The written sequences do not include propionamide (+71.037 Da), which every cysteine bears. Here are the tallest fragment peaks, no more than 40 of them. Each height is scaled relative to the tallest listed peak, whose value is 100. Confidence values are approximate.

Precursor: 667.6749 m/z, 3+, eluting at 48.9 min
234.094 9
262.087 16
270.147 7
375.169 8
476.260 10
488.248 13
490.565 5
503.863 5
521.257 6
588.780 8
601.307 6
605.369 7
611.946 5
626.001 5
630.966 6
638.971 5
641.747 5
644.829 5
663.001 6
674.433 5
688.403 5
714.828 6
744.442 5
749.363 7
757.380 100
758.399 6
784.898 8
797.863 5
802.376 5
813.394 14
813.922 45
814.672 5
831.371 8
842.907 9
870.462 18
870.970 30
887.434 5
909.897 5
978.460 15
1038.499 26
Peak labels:
y6 601.307
y8 813.394
y10 1038.499
y12 2+ 644.829
y14 2+ 757.380
y15 2+ 813.922
y16 2+ 870.462
b2 262.087
b3 375.169
b4 488.248
a2 234.094
int(PQLH) 476.260
y16 2+ 13C 870.970
Candidates:
- SCLLPQLHPQPDSGPQGR, probability 90%
Formula: C85H137N27O27S
Monoisotopic mass: 1999.9898 Da
Error: +6.5 ppm
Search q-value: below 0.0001
Protein match: Geranylgeranyl transferase type-2 subunit alpha (RABGGTA, Q92696)
Residues the ladder does not order: S1-C2, P5-Q6, L7-H8, P9-Q10, P11-D12, S13-R18

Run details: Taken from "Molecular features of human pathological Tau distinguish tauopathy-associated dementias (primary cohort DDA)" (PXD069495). The sample under study is from Homo sapiens. Sample conditions: material: cerebral cortex; clinical group: Alzheimer disease; extract: sarkosyl-insoluble fraction. The enzyme used for digestion was trypsin. Spectrometer: timsTOF Pro.